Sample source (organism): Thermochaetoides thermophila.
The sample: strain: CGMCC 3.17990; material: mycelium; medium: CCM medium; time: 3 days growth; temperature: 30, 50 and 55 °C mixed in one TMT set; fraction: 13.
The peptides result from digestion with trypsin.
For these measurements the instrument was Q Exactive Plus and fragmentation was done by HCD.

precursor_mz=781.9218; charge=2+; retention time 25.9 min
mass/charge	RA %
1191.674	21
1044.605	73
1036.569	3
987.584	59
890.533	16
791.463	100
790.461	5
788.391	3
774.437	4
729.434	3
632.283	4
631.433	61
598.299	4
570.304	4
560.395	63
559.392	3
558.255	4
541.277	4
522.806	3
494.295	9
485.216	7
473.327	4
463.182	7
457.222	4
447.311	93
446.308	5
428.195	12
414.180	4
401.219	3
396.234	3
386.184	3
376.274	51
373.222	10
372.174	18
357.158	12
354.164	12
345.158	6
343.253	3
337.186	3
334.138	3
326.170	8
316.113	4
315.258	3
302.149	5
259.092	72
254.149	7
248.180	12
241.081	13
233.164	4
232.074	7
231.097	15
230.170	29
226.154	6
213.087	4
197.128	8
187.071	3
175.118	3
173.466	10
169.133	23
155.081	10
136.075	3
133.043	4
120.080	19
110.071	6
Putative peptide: EEIFGPVC[Carbamidomethyl]AIAK[TMT6plex], high, 99%
Theoretical neutral mass: 1561.8377 Da
Matched intensity: 85%
Bond coverage: 10 of 11
Source protein: aldehyde dehydrogenase (NAD(+)) (CTHT_0006570, G0RYG1)
Residues: 488-499
Observed mass: 1561.829 Da
Residues the ladder does not order: none
Ion assignments:
  120.080 imm. F
  133.043 imm. C(cam)
  155.081 int(GP)
  169.133 int(PV-CO)
  197.128 int(PV)
  230.170 cleaved tag
  231.097 a2
  232.074 int(C[Carbamidomethyl]A)
  241.081 b2-H2O
  254.149 int(GPV)
  259.092 b2
  302.149 int(FGP)
  345.158 int(C[Carbamidomethyl]AI)
  354.164 b3-H2O
  357.158 int(PVC[Carbamidomethyl])
  372.174 b3
  376.274 y1
  401.219 int(FGPV)
  414.180 int(GPVC[Carbamidomethyl])
  428.195 int(PVC[Carbamidomethyl]A)
  447.311 y2
  494.295 y7²⁺
  522.806 y8²⁺
  541.277 int(PVC[Carbamidomethyl]AI)
  558.255 b5-H2O
  560.395 y3
  631.433 y4
  774.437 y5-NH3
  791.463 y5
  890.533 y6
  987.584 y7
  1044.605 y8
  1191.674 y9